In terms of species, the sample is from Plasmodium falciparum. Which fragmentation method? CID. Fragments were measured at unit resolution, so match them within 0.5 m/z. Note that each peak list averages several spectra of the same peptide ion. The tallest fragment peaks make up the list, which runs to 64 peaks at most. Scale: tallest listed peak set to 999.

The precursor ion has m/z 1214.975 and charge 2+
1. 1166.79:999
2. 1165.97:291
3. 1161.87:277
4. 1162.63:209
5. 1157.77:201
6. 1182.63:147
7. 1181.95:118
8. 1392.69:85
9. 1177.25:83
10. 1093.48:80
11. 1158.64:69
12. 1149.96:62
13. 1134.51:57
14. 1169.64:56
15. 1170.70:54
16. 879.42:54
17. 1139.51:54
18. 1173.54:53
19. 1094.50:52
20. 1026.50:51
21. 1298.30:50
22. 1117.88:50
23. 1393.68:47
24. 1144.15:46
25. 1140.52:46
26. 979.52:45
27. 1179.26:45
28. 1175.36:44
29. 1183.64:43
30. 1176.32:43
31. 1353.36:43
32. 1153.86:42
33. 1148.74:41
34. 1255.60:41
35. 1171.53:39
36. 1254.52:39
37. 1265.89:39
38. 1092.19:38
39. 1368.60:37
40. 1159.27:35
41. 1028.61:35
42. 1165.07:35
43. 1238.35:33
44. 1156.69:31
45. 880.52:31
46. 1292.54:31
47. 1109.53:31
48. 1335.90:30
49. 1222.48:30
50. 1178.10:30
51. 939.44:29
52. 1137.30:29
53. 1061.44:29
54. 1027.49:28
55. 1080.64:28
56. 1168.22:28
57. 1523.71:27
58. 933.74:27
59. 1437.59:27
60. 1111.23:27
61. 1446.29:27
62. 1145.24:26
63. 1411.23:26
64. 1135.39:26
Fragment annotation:
m/z 979.52: y8
m/z 1093.48: y9
m/z 1222.48: y10
m/z 1392.69: y12
m/z 1523.71: y13
m/z 939.44: b8-H3PO4
m/z 1109.53: b10-H3PO4
m/z 1238.35: b11-H3PO4
m/z 1165.97: precursor-H3PO4 2+
m/z 1393.68: y12 M+1
Putative IDs: {"GYES[Phospho]DNC[Carbamidomethyl]MGLENNQDAQYLK": "90%"}
Modified residues: phosphorylation on S4 and carbamidomethylation on C7
Theoretical neutral mass: 2427.9349 Da
Explained intensity: 15%